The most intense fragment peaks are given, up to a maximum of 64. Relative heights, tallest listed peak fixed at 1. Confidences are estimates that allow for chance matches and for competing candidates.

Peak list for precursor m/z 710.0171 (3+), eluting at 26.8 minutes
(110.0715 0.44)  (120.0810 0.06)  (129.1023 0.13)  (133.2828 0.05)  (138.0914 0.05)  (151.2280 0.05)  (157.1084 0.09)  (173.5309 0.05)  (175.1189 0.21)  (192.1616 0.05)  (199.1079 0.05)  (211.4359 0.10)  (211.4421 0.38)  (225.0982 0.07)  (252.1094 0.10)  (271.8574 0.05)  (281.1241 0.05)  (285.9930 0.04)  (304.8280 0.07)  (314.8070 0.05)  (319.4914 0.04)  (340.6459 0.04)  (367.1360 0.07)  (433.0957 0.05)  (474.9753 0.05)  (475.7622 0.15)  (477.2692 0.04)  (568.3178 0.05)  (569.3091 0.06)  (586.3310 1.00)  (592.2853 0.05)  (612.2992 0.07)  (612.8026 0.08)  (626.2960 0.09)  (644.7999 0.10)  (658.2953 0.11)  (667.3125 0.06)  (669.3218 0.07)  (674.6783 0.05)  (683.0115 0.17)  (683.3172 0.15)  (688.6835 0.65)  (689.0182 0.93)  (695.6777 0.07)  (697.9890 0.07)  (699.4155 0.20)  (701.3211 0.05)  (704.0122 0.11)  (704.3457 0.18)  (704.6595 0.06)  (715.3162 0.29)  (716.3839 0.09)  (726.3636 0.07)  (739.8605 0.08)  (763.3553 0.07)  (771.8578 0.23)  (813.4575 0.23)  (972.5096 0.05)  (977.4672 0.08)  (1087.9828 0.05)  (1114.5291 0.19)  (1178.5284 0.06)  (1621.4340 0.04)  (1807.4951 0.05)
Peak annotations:
y1 +R	175.1189
y5	586.3310
y6 +I	699.4155
y7 +N	813.4575
y8++ +H	475.7622
b10	1178.5284
b11++ +H	658.2953
b12++ +N	715.3162
b13++ +I	771.8578
b17++	977.4672
y1-H2O	157.1084
y5-H2O	568.3178
y5-NH3	569.3091
b6-H2O	726.3636
b10-CH4SO	1114.5291
precursor-CH4SO+++	688.6835
precursor-H2O+++	704.0122
precursor-NH3+++	704.3457
internal PT	199.1079
internal HN	252.1094
internal DHN	367.1360
H immonium	110.0715
F immonium	120.0810
precursor-CH4SO+++ M+1	689.0182
Peptide: RPQNTFATM[Oxidation]DHNIPTVNR
Certainty: 0.90
Modifications: oxidation on M9
Chemical formula: C89H142N30O29S
Mass error: +0.7 ppm
Protein: 3-isopropylmalate dehydratase large subunit (leuC, P80858)
Protein positions: 54-71
Protein's organism: Bacillus subtilis
Precursor neutral mass: 2127.029 Da

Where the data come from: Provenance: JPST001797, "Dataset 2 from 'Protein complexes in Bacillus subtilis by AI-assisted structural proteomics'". Sample origin: Bacillus subtilis subsp. subtilis str. 168. Conditions of this sample: strain: 168; material: cell debris (insoluble fraction); treatment: in-cell crosslinking with DSSO; fraction: SCX 14. The enzyme used for digestion was trypsin. Acquired on Q Exactive HF.